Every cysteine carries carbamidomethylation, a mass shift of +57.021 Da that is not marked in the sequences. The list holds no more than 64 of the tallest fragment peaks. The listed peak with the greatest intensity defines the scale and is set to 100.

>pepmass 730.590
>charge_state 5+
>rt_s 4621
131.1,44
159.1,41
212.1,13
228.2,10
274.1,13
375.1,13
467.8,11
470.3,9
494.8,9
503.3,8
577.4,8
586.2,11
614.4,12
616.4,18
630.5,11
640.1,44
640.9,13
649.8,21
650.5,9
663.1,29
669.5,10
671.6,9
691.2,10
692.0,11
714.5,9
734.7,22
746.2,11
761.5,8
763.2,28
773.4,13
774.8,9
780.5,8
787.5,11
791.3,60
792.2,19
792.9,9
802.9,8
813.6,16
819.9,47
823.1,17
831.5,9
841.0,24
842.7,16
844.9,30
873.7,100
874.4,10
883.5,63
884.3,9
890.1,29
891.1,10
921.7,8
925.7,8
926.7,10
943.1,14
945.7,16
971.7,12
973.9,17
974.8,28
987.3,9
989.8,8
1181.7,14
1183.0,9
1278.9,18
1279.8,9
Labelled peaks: 503.3 = y4, 616.4 = y5 +L, 842.7 = y7 +IL, 971.7 = y8 +E, 1181.7 = y10 +PL, 1278.9 = y11 +P, 640.1 = y11^2, 890.1 = y16^2, 925.7 = y17^2 +A, 883.5 = y24^3, 159.1 = b2 +SA, 274.1 = b3 +D, 375.1 = b4 +T, 791.3 = b23^3, 470.3 = b5-H2O, 131.1 = a2, 1279.8 = y11 isotope
Best candidate: SADTINLTADPNRVPHPAVTGDKPPLEILLCAPR [high]
Modified residues: only the fixed ones
Theoretical neutral mass: 3647.9094 Da
Intensity explained: 36%
Taxon: Methylorubrum extorquens
Measured neutral mass: 3647.914 Da
Order taken from the database: S1-A2, I5-D10, P11-P17, V19-K23, P25-L26, C31-R34

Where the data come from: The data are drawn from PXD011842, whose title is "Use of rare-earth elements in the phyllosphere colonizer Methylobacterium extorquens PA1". The sample was taken from Methylorubrum extorquens PA1. Sample conditions: strain: PA1; material: bacterial cells. Peptides were generated by digestion with trypsin. The mass spectrometer used was Orbitrap Fusion, with HCD as the fragmentation method. The fragment scans are low resolution (about ±0.5 m/z).